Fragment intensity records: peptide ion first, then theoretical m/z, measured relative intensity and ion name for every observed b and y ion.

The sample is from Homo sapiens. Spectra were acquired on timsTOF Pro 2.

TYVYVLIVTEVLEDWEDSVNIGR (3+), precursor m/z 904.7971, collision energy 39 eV
232.140 100 y2+
265.118 37 b2+
364.187 21 b3+
459.267 22 y4+
527.250 10 b4+
558.336 24 y5+
595.775 43 y10++
626.318 12 b5+
739.403 20 b6+
760.395 25 y7+
852.487 45 b7+
881.418 42 y15++
889.437 10 y8+
930.952 37 y16++
1075.517 25 y9+
1190.544 12 y10+

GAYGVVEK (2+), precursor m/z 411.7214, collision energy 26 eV
276.155 26 y2+
349.151 28 b4+
375.224 43 y3+
474.292 25 y4+
531.314 100 y5+
694.377 17 y6+
765.414 6 y7+

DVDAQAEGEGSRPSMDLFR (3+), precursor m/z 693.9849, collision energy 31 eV
330.130 48 b3+
401.167 64 b4+
435.271 17 y3+
529.225 38 b5+
600.262 41 b6+
676.325 73 y12++
740.846 48 y13++
776.365 100 y14++
840.394 66 y15++
865.424 84 y7+
875.912 53 y16++
933.426 20 y17++

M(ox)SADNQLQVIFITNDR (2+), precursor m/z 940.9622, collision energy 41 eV
505.237 100 y4+
663.240 41 b6+
765.389 95 y6+
776.324 38 b7+
878.473 48 y7+
1003.451 40 b9+
1116.535 17 b10+

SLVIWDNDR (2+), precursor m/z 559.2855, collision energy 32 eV
201.123 20 b2+
300.192 37 b3+
404.189 47 y3+
519.216 56 y4+
599.355 24 b5+
705.295 89 y5+
818.379 100 y6+
917.448 31 y7+